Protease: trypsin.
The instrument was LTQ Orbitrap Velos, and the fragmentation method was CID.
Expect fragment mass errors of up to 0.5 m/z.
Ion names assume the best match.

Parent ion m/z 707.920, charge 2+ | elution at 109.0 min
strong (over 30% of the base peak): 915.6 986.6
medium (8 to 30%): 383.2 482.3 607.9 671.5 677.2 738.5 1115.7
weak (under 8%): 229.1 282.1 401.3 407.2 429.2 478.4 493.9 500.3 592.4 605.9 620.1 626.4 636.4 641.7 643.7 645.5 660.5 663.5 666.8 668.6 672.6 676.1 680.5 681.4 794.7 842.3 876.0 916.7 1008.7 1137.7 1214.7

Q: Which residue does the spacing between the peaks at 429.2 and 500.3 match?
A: The observed gap, 71.1, agrees with the residue mass of alanine (A), 71.0.

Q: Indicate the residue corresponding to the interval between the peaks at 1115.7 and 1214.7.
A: They sit 99.0 apart, and that matches valine (V) (residue mass 99.1).

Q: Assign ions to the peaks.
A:
407.2: y3
478.4: y4
915.6: y8
986.6: y9
493.9: y9^2+
1115.7: y10
1214.7: y11
607.9: y11^2+
429.2: b4
500.3: b5
1008.7: b10
282.1: b3-H2O
482.3: b5-H2O
1137.7: b11-H2O
401.3: a4
916.7: y8 isotope

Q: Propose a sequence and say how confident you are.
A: VTVEAPINIAFIK
Match confidence: 0.99